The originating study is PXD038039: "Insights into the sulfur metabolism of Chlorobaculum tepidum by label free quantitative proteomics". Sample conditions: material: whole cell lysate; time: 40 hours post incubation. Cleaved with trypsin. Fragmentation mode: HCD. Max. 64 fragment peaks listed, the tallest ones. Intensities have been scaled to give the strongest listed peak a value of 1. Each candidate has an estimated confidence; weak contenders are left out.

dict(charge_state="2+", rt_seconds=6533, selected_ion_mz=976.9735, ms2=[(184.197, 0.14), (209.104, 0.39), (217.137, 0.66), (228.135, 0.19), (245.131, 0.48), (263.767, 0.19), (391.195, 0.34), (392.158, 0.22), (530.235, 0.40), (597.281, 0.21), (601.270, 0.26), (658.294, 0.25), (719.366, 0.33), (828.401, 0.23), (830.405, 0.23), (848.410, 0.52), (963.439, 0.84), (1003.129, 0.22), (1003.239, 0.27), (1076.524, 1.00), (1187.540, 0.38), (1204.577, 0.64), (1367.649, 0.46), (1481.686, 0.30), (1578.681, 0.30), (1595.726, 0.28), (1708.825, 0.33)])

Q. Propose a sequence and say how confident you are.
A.
* IMINNYQLDESQISER [99%]

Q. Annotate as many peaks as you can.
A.
- a2, 217.137
- IN internal, 228.135
- b2, 245.131
- y3, 391.195
- NNY internal, 392.158
- y6, 719.366
- y7-H2O, 830.405
- y7, 848.410
- y8, 963.439
- y9, 1076.524
- y10-NH3, 1187.540
- y10, 1204.577
- y11, 1367.649
- y12, 1481.686
- y13-NH3, 1578.681
- y13, 1595.726
- y14, 1708.825

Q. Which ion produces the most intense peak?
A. It is y9 at m/z 1076.524: the last 9 residues (LDESQISER), charge 1+.

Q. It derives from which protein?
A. ExbD/TolR family protein (CT0634, Q8KEQ2), residues 69 to 84.